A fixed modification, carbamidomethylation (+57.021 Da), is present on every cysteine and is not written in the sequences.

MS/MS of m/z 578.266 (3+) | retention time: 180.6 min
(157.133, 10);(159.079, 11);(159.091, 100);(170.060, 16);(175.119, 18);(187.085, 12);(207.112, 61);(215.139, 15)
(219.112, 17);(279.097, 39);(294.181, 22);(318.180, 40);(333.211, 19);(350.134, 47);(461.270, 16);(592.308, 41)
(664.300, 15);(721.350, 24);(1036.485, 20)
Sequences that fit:
  AYYDAIWEEMQSVK | strong
Formula: C79H113N17O25S
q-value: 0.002
Species: Pseudomonas aeruginosa
Neutral mass: 1731.776 Da
Order not shown by the fragments: A1-E8, S12-K14
Ions assigned: 159.091 -> immonium W | 207.112 -> a2 | 279.097 -> internal YD | 333.211 -> y3 | 350.134 -> internal YDA | 461.270 -> y4 | 592.308 -> y5 | 721.350 -> y6

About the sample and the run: The sample comes from Pseudomonas aeruginosa PAO1. Conditions of this sample: material: cells; medium: M9 minimal medium; time: 16 h (mid-log phase). The digest was prepared with trypsin. These spectra were measured on Q Exactive.